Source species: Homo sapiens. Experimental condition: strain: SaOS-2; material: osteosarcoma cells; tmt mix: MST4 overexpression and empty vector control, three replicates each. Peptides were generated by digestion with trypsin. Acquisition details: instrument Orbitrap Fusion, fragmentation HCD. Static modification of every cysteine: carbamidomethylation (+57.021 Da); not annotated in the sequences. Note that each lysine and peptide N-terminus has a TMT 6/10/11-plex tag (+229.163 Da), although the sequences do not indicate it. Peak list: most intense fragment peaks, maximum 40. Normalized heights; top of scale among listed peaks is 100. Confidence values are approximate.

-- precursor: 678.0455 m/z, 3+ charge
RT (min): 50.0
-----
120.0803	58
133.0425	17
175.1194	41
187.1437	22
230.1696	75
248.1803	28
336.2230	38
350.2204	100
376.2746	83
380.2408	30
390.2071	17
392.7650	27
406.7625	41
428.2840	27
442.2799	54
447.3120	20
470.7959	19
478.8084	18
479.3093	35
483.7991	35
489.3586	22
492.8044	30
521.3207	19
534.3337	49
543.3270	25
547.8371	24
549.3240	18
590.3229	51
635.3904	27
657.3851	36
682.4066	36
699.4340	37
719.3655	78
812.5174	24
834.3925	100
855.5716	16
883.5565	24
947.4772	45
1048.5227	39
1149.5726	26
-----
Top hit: RAIELATTLDESLTNR (prob. 99%)
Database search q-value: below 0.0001 | Protein's organism: Homo sapiens | Order not fixed by the main ion series: R1-E4, S12-L13, T14-N15
Assigned peaks:
- b4++, 350.22
- y7, 834.39
- y6, 719.37
- cleaved tag, 230.17
- b6++, 442.28
- y5, 590.32
- y8, 947.48
- b5++, 406.76
- y1, 175.12
- y9, 1048.52
- b4, 699.43
- b10++, 657.39
- b4-NH3, 682.41
- b7-H2O++, 483.80
- b7++, 492.80
- y10, 1149.57
- b8++, 543.33
- b5, 812.52
- b6, 883.56
- y3, 390.21